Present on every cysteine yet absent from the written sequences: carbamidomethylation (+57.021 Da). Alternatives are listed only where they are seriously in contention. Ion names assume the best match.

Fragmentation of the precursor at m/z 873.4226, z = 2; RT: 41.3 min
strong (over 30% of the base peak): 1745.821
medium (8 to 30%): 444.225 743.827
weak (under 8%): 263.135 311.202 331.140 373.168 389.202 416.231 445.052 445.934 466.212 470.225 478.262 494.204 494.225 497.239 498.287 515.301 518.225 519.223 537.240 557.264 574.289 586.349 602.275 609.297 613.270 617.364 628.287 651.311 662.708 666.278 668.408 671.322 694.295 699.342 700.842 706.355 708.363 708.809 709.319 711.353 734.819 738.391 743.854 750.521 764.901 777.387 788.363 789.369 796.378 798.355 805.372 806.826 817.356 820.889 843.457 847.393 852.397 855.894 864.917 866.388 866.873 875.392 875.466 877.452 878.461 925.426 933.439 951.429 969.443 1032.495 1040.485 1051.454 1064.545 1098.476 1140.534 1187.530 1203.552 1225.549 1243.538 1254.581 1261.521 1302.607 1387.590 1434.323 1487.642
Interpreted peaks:
b3	331.140
a4	416.231
b4	444.225
y5-NH3	557.264
y5	574.289
y11++	602.275
y13-H2O++	699.342
b6	706.355
y13++	708.363
y6	711.353
y14++	764.901
b7	777.387
precursor-NH3++	864.917
y9-H2O	951.429
y9	969.443
y10	1040.485
y11	1203.552
y12	1302.607
precursor	1745.821
Best candidate: GCLLVYANSGHGDNLR
Reliability: 99%
Modifications: only the fixed ones
Calculated mass: 1744.8315 Da
Share of listed intensity explained: 55%
Backbone bonds with an ion: 8 of 15
Measured neutral mass: 1744.831 Da
Order not shown by the fragments: G1-C2, N8-G10, G12-R16

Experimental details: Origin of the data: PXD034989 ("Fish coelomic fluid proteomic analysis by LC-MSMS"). Enzyme used for proteolysis: trypsin. These spectra were measured on timsTOF Pro.